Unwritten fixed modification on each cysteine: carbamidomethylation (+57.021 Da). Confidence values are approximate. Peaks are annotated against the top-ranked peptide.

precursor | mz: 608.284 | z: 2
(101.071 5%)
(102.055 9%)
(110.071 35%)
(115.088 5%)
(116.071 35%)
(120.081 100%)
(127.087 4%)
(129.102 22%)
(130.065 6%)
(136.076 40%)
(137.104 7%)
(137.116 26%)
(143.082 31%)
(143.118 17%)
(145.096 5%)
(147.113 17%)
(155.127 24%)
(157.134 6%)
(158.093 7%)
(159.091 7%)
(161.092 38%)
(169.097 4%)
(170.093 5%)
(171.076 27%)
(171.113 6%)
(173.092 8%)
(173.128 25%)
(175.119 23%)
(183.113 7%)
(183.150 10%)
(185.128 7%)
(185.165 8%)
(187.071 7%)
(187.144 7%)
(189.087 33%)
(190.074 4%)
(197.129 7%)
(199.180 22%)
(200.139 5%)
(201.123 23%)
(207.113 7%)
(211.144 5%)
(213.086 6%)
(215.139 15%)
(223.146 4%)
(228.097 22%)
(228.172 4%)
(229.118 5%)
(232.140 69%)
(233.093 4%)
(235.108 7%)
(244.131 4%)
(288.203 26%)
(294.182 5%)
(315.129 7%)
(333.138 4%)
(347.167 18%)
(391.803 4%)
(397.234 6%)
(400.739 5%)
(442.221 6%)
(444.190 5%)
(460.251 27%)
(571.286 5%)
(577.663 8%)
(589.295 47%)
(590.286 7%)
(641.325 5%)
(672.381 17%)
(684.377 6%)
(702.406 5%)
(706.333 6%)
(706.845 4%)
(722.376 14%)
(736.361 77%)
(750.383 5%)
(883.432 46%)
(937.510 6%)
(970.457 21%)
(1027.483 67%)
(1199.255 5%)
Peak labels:
  102.055 immonium E
  120.081 immonium F
  158.093 y1-NH3
  161.092 a2
  171.076 b2-H2O
  175.119 y1
  189.087 b2
  201.123 internal LD-CO
  207.113 internal SF-CO
  228.097 b3-H2O
  229.118 internal LD
  232.140 y2
  235.108 internal SF
  315.129 b4-H2O
  333.138 b4
  347.167 y3
  442.221 y7++
  460.251 y4
  571.286 y5-H2O
  589.295 y5
  736.361 y6
  883.432 y7
  970.457 y8
  1027.483 y9
Peptide call: STGSFFELDGR [0.99]
Calculated monoisotopic mass: 1214.5568 Da; Bonds covered: 9 of 10; Protein match: Leupaxin (LPXN, O60711); Protein's organism: Homo sapiens; Measured neutral mass: 1214.553 Da

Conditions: Material from Homo sapiens was analysed. Sample details: material: formalin-fixed paraffin-embedded tumor tissue; clinical group: diffuse large B-cell lymphoma; mixed: patient tumor and super-SILAC cell line standard; extract: tryptic peptides, strong anion exchange fractionation. Frag. method: HCD.